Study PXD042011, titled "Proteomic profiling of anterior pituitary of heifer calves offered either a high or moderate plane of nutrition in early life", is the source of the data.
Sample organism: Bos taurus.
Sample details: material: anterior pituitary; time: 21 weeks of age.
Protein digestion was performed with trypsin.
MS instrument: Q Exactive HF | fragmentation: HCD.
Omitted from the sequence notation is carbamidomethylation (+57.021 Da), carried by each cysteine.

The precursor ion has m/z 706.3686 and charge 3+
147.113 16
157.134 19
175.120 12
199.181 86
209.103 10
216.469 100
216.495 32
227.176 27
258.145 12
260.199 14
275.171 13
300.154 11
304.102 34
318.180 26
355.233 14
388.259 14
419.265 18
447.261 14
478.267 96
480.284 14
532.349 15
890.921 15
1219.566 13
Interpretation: LIQACALKGDTESVQDIQK
How sure: 90%
Modified residues: only the fixed ones
Mass error: +0.3 ppm
Cleavages seen: 7 of 18
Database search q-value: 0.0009
Protein: Leucine-rich PPR motif-containing protein, mitochondrial (LRPPRC, A0AAA9SR44)
Observed mass: 2116.084 Da
Order not fixed by the main ion series: A4-K8, D10-D16
Explained peaks:
- y(1), 147.113
- a(2), 199.181
- b(2), 227.176
- y(2)-NH3, 258.145
- y(2), 275.171
- b(3), 355.233
- y(3), 388.259
- b(9)++, 478.267
- y(11), 1219.566